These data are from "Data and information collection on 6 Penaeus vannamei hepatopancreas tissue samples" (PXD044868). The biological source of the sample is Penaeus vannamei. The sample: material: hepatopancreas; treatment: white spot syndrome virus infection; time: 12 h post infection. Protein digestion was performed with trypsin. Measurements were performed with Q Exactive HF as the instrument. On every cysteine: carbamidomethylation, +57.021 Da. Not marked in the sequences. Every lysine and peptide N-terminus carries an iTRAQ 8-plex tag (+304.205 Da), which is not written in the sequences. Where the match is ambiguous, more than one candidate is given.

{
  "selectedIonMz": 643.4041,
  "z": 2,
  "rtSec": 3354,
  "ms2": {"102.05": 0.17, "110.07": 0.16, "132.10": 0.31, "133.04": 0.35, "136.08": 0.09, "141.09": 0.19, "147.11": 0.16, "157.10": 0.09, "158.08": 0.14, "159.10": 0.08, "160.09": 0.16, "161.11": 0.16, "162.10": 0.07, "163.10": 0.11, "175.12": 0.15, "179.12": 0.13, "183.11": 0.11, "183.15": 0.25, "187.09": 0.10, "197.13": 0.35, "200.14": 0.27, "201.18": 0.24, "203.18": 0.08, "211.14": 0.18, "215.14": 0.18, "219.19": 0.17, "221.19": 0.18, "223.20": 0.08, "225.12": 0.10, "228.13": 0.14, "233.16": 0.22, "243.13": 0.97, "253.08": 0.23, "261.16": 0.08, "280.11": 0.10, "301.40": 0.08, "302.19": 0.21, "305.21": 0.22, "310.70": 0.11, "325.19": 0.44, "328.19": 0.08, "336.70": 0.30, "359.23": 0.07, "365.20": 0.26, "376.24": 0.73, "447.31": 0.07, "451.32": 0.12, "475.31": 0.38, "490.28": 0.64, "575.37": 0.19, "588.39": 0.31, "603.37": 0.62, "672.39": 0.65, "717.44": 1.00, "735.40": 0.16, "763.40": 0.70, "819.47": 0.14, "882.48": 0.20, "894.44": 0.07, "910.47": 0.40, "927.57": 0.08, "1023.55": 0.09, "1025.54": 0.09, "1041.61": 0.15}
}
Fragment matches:
y1 +L	132.10
y3 +NI	359.23
b1 +A	376.24
b2 +V	475.31
b3 +L	588.39
b4 +E	717.44
b6 +PI	927.57
b7 +N	1041.61
a2	447.31
internal PIN	325.19
E immonium	102.05
ID: AVLEPINIL
P(correct): 99%
Elemental formula: C53[13C]7H104N13[15N]O16 | Monoisotopic mass: 1284.7960 Da | Precursor mass error: -1.8 ppm | Bonds covered: 7 of 8 | Species: Penaeus vannamei | Neutral mass: 1284.794 Da | Residues the ladder does not order: P5-I6